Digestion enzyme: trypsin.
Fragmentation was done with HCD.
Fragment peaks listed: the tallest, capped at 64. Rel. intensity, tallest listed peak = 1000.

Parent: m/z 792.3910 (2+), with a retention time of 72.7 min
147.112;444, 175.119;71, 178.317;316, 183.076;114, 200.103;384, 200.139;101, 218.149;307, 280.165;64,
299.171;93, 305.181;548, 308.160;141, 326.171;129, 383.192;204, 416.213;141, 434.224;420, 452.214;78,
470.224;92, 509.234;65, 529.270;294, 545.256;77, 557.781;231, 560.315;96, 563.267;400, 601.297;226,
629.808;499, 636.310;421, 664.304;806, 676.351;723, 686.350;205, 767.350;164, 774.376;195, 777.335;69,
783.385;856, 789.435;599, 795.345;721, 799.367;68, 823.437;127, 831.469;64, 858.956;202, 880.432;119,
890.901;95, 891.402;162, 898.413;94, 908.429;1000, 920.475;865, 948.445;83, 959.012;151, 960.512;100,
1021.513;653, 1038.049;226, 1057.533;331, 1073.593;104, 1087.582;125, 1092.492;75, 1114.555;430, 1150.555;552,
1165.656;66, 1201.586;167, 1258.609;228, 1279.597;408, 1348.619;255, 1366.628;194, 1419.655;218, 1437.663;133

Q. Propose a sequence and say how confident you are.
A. [Gln->pyro-Glu]-QTLGSGHMILEESAK
Assignment confidence: confident
Other candidates: none

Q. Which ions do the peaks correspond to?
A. 147.11 is y1, 200.14 is y2-H2O, 218.15 is y2, 305.18 is y3, 308.16 is b3-H2O, 326.17 is b3, 383.19 is b4, 416.21 is y4-H2O, 434.22 is y4, 452.21 is b5-H2O, 470.22 is b5, 509.23 is b6-H2O, 529.27 is y9^2+, 545.26 is y5-H2O, 557.78 is y10^2+, 563.27 is y5, 601.30 is y11^2+, 629.81 is y12^2+, 636.31 is a7, 664.30 is b7, 676.35 is y6, 686.35 is y13^2+, 767.35 is a8, 777.34 is b8-H2O, 783.39 is precursor-H2O^2+, 789.44 is y7, 795.35 is b8, 880.43 is a9, 891.40 is b9-NH3, 908.43 is b9, 920.48 is y8, 1021.51 is b10, 1057.53 is y9, 1114.56 is y10, 1150.56 is b11, 1201.59 is y11, 1258.61 is y12, 1279.60 is b12, 1348.62 is b13-H2O, 1366.63 is b13, 1419.66 is b14-H2O, 1437.66 is b14

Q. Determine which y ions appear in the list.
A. y1, y2, y3, y4, y5, y6, y7, y8, y9, y10, y11, y12 and y13.

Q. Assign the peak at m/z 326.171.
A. Ion b3 is the peak at m/z 326.171: the first 3 residues (QTL), charge 1+.